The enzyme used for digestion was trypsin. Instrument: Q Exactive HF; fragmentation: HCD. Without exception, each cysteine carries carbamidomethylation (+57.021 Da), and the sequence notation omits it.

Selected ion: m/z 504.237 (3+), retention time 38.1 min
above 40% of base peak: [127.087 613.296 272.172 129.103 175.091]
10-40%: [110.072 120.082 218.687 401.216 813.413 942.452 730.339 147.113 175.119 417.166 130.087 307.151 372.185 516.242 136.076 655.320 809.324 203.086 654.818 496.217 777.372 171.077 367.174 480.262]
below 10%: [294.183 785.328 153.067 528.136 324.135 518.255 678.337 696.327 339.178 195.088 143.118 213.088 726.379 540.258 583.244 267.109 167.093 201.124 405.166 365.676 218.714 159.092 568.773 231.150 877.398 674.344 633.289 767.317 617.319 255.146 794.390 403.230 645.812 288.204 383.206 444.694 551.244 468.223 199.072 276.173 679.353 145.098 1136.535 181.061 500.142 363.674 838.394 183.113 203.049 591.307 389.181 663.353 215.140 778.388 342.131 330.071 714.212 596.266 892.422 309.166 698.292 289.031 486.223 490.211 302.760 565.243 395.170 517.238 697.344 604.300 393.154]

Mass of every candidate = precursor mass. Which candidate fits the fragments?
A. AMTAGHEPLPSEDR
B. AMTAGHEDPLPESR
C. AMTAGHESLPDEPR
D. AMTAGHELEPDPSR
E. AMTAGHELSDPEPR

Option C, AMTAGHESLPDEPR. b and y ions with a match: 10 for A, 10 for B, 16 for C, 10 for D and 14 for E.

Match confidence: 0.99
Peak annotations: y5 at 613.296; y2 at 272.172; a2 at 175.091; imm H at 110.072; y3 at 401.216; y7 at 813.413; y8 at 942.452; y1 at 175.119; y5(2+) at 307.151; y4 at 516.242; y12(2+) iso1 at 655.320; b2 at 203.086; y12(2+) at 654.818; internal TAGH at 367.174; b8 at 785.328; internal GH at 195.088; internal PD at 213.088; y6 at 726.379; y9(2+) at 540.258; internal HE at 267.109; internal GH-CO at 167.093; internal SL at 201.124; y10(2+) at 568.773; b8-H2O at 767.317; y2-NH3 at 255.146; y12-H2O(2+) at 645.812; y3-H2O at 383.206; b6-H2O at 551.244; y10 at 1136.535; internal SL-H2O at 183.113; internal PDE at 342.131; y5-NH3 at 596.266; b7 at 698.292; internal AGHE at 395.170
Probably co-isolated: KFPDDLDR, charge 2, m/z 503.25; its peaks: b2 at 276.173; y3 at 403.230; y4 at 518.255; y5 at 633.289; y6 at 730.339